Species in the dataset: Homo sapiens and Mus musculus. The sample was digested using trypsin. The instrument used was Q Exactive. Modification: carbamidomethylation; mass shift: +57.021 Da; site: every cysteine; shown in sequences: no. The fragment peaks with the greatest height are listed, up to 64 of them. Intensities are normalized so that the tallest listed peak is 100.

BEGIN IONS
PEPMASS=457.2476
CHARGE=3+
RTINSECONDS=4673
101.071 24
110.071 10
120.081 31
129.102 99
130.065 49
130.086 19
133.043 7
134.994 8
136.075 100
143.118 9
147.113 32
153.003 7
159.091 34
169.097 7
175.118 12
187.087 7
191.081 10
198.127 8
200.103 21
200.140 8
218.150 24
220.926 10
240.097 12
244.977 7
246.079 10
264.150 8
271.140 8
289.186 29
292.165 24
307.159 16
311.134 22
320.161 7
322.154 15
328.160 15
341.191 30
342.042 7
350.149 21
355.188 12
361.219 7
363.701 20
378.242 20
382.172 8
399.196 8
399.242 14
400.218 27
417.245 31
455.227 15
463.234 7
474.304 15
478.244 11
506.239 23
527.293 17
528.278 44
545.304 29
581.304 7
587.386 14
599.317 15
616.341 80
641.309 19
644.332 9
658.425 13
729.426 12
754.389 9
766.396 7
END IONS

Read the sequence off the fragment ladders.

The precursor at m/z 457.2476, charge 3+, has a neutral mass of 1368.721 Da.

For the y series, read from the C-terminus and start from water plus a proton (19.018):
y1 147.113: +128.095 = K
y2 218.150: +71.037 = A
y3 289.186: +71.036 = A
y4 417.245: +128.059 = Q
y5 545.304: +128.059 = Q
y6 616.341: +71.037 = A
y7 729.426: +113.085 = L/I
The whole peptide (MH+) lies 640.30 above the last y ion, matching a gap that this step does not resolve

b-ion ladder, read starting at the N-terminus, from a single proton (1.007):
b2 292.165: +291.158 = possibly K + Y
b3 455.227: +163.062 = Y
b4 641.309: +186.082 = W
b5 754.389: +113.080 = L/I

Together the steps give [291.158 Da]YWLAQQAAK, with each open stretch written as its mass. I and L are not distinguished.

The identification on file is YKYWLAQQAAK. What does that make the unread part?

Gap 291.158 -> YK (291.158)
Whole peptide: calculated 1368.719 Da, measured 1368.721.

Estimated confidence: near certain
Interpreted peaks: 147.113 = y_1, 218.150 = y_2, 289.186 = y_3, 417.245 = y_4, 545.304 = y_5, 616.341 = y_6, 729.426 = y_7, 292.165 = b_2, 455.227 = b_3, 641.309 = b_4, 754.389 = b_5, 129.102 = y_1-18, 130.086 = y_1-17, 200.140 = y_2-18, 400.218 = y_4-17, 528.278 = y_5-17, 599.317 = y_6-17, 200.103 = int(AQ), 271.140 = int(QAA), 322.154 = int(YW-28), 328.160 = int(AQQ), 350.149 = int(YW), 399.196 = int(AQQA), 463.234 = int(YWL), 478.244 = int(KYW), 101.071 = immonium Q, 136.075 = immonium Y, 159.091 = immonium W